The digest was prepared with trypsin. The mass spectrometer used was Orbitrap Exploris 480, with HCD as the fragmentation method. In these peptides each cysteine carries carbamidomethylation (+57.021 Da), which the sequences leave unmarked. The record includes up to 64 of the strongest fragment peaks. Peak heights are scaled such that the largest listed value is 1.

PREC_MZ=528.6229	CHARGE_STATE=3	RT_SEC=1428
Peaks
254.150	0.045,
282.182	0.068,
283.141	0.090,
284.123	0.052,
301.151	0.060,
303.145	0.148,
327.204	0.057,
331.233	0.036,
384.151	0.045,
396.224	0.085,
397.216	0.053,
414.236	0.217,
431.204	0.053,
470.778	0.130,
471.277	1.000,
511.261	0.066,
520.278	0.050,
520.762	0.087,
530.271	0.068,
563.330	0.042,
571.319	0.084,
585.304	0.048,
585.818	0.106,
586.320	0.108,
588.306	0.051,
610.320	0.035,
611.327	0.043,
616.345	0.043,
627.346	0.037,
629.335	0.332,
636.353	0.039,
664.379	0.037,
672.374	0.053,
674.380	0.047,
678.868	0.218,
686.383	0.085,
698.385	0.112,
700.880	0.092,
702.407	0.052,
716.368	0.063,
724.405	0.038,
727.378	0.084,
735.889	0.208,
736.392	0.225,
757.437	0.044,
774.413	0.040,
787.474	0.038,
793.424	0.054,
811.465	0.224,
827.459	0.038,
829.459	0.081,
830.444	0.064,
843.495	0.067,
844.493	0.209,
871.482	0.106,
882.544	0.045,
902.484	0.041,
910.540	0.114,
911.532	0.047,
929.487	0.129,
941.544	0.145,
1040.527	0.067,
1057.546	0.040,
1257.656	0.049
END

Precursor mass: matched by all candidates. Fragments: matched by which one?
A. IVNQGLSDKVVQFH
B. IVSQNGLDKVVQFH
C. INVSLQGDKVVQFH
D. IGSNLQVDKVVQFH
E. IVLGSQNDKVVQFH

INVSLQGDKVVQFH, listed as C. Count of matched b and y ions: 8 for A, 6 for B, 13 for C, 6 for D and 6 for E.

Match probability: 99%
Ions assigned: y5 = 629.335, y13(2+) 13C = 736.392, y12(2+) = 678.868, b4 = 414.236, y13(2+) = 735.889, y2 = 303.145, y8 = 929.487, y10(2+) 13C = 586.320, y10(2+) = 585.818, int NVS-H2O = 283.141, y9-NH3(2+) = 520.762, b4-H2O = 396.224, y13-NH3(2+) = 727.378, y4 = 530.271, y9-NH3 = 1040.527, int NVS = 301.151, b3 = 327.204, y3 = 431.204, y9-H2O(2+) = 520.278, y11 = 1257.656, y6 = 757.437, y9 = 1057.546